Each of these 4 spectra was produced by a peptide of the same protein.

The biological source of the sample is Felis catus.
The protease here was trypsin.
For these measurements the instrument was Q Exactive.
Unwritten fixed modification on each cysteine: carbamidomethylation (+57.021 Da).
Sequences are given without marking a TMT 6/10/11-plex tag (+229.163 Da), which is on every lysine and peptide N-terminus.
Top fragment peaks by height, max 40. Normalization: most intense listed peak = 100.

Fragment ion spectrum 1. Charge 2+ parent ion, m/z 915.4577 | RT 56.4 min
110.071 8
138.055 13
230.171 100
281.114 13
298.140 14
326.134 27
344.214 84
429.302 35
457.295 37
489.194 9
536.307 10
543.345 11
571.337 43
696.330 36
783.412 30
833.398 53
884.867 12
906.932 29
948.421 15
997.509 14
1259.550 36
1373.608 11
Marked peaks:
- y2 +CK, 536.307
- y3 +C, 696.330
- y4 +H, 833.398
- y5 +D, 948.421
- y8 +PDV, 1259.550
- y9 +N, 1373.608
- b1 +N, 344.214
- b2 +I, 457.295
- b3 +N, 571.337
- b5 +PD, 783.412
- b7 +VD, 997.509
- a2, 429.302
- a3, 543.345
- precursor-17(2+), 906.932
- imm(H), 110.071
- cleaved tag, 230.171
Ranked matches:
  NINPDVDHCCK, probability 0.99

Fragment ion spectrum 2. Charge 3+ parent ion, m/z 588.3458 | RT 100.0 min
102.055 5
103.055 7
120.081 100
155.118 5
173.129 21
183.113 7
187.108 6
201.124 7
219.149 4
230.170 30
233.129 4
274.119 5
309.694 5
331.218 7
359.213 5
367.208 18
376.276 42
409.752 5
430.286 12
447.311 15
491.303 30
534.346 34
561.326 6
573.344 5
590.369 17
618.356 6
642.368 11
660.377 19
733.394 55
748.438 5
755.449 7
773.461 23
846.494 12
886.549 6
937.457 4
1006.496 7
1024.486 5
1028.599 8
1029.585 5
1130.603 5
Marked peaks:
- y1 +K, 376.276
- y2 +A, 447.311
- y3 +S, 534.346
- y5 +DV, 748.438
- b1 +E, 359.213
- b3 +LT, 573.344
- b4 +S, 660.377
- b5 +L, 773.461
- b6 +L, 886.549
- b8 +ED, 1130.603
- y2-17, 430.286
- b4-18, 642.368
- b5-18, 755.449
- a1, 331.218
- imm(E), 102.055
- cleaved tag, 230.170
Ranked matches:
  ELTSLLEDVSAK, probability 0.99

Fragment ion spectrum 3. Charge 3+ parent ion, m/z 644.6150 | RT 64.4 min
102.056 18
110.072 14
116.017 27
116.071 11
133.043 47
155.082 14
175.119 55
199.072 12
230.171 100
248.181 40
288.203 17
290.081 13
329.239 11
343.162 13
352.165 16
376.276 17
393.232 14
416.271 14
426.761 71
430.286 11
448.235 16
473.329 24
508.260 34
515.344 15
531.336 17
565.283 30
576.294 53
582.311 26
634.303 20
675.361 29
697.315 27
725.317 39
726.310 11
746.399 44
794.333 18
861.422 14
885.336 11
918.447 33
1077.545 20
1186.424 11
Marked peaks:
- y1 +R, 175.119
- y2 +I, 288.203
- y3 +C, 448.235
- y4 +Q, 576.294
- y5 +V, 675.361
- y6 +A, 746.399
- y7 +D, 861.422
- y8 +G, 918.447
- b1 +Y, 393.232
- b2 +D, 508.260
- b3 +G, 565.283
- b4 +C, 725.317
- b5 +C, 885.336
- b8 +EGD, 1186.424
- a4, 697.315
- GDAV internal, 343.162
- imm(E), 102.056
- imm(C(cam)), 133.043
- cleaved tag, 230.171
Ranked matches:
  YDGCCEGDAVQCIR, probability 0.99

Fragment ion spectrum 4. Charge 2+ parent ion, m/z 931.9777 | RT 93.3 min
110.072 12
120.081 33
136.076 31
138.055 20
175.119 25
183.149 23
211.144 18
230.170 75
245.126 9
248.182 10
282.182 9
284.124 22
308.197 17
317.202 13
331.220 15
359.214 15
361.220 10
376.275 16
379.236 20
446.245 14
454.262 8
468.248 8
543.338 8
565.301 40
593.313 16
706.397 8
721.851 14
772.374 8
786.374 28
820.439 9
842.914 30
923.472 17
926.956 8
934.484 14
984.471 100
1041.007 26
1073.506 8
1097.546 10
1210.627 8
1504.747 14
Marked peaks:
- y1 +R, 175.119
- y3 +VS, 361.220
- y12, 1504.747
- b1 +E, 359.214
- b2 +S, 446.245
- b3 +F, 593.313
- b4 +L, 706.397
- b5 +N, 820.439
- b6 +N, 934.484
- b7 +Y, 1097.546
- b8 +I, 1210.627
- y2-17, 245.126
- a1, 331.220
- precursor-17(2+), 923.472
- imm(F), 120.081
- imm(Y), 136.076
- cleaved tag, 230.170
Ranked matches:
  ESFLNNYIYEVSR, probability 0.99

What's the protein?
Albumin domain-containing protein (AFM, A0ABI7XFI2).

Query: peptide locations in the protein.
ESFLNNYIYEVSR (156-168), ELTSLLEDVSAK (254-265), YDGCCEGDAVQCIR (266-279), NINPDVDHCCK (490-500).

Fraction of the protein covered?
The coverage comes to 50 of 614 residues, or 8%.